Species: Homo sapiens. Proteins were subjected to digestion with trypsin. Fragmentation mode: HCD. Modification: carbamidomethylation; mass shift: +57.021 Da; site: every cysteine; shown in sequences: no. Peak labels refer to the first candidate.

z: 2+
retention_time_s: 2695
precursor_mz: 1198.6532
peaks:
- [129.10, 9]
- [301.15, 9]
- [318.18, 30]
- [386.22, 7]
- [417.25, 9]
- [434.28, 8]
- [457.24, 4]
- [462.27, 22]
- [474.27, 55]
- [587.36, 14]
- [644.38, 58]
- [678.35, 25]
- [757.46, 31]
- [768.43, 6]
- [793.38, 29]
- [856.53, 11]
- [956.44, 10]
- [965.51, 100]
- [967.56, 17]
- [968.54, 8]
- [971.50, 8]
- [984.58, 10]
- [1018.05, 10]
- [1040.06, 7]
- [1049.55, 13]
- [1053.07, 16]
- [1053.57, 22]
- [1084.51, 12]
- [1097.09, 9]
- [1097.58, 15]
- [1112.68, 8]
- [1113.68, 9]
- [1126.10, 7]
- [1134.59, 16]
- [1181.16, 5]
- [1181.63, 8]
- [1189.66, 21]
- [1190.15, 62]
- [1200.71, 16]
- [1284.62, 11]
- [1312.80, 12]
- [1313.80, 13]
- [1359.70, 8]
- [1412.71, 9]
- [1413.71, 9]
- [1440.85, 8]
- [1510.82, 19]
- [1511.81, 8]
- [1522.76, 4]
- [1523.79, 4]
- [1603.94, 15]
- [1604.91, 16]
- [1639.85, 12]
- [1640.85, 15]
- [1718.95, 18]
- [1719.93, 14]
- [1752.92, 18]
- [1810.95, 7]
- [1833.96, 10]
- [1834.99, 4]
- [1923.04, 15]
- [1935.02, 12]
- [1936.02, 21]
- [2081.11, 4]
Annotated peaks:
* 129.10 = y1-H2O+
* 301.15 = y3-NH3+
* 318.18 = y3+
* 417.25 = y4+
* 434.28 = a4+
* 457.24 = y5-NH3+
* 462.27 = b4+
* 474.27 = y5+
* 587.36 = y6+
* 644.38 = y7+
* 678.35 = b6+
* 757.46 = y8+
* 793.38 = b7+
* 856.53 = y9+
* 956.44 = b8+
* 967.56 = y10-NH3+
* 984.58 = y10+
* 1040.06 = b19++
* 1053.07 = y20++
* 1053.57 = y20++ M+1
* 1084.51 = b9+
* 1097.09 = b20++
* 1112.68 = y11+
* 1113.68 = y11+ M+1
* 1126.10 = y21-NH3++
* 1134.59 = y21++
* 1189.66 = precursor-H2O++
* 1190.15 = precursor-NH3++
* 1284.62 = b11+
* 1312.80 = y13+
* 1313.80 = y13+ M+1
* 1412.71 = b12+
* 1413.71 = b12+ M+1
* 1440.85 = y14+
* 1522.76 = b13-H2O+
* 1603.94 = y15+
* 1639.85 = b14+
* 1640.85 = b14+ M+1
* 1718.95 = y16+
* 1752.92 = b15+
* 1833.96 = y17+
* 1923.04 = b17+
* 1935.02 = y18+
* 1936.02 = y18+ M+1
Peptide matches:
  KYAVTDDYQLSKQVLGLGVNGK | confident, 99%
Modifications: none
Theoretical neutral mass: 2395.2747 Da
Precursor mass error: +7.1 ppm
Share of listed intensity explained: 72%
Bond coverage: 18 of 21
Protein match: MAP kinase-activated protein kinase 3 (MAPKAPK3, Q16644)
Residues: 36-57
Protein's organism: Homo sapiens
Order not shown by the fragments: A3-V4, L10-S11, G21-K22